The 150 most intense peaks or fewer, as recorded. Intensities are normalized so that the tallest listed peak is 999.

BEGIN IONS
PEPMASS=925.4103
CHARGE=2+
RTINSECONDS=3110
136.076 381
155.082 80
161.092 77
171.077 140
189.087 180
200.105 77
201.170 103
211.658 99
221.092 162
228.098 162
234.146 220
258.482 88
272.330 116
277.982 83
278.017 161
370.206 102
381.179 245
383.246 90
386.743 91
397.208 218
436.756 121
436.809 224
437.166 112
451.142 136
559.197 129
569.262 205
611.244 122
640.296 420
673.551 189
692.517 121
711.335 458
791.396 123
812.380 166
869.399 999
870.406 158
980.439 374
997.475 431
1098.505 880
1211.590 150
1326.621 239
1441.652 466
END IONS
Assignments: 234.146 is y2 +SK; 397.208 is y3 +Y; 569.262 is y5 +GD; 640.296 is y6 +A; 711.335 is y7 +A; 812.380 is y8 +T; 869.399 is y9 +G; 997.475 is y10 +Q; 1098.505 is y11 +T; 1211.590 is y12 +L; 1326.621 is y13 +D; 1441.652 is y14 +D; 189.087 is b2 +ST; 980.439 is y10-NH3; 171.077 is b2-H2O; 228.098 is b3-H2O; 161.092 is a2; 200.105 is internal AAG; 221.092 is internal GY; 437.166 is internal TGYD; 136.076 is Imm-Y; 870.406 is y9 isotope
Top candidate: STGYDDLTQGTAAGDYSK
Chance of being right: 99%
Other candidates: n/a
Modifications: none | Elemental formula: C77H116N20O33 | Theoretical neutral mass: 1848.8014 Da | Precursor error: +2.5 ppm | Intensity explained: 73% | Bond coverage: 13 of 17 | Protein: Ubiquitin-associated protein 2 (UBAP2, Q5T6F2) | Location: 964-981 | Organism: Homo sapiens | Residues the ladder does not order: S1-T2, G3-Y4, G14-D15, S17-K18

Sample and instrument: The material is from Homo sapiens. Method used for fragmentation: HCD.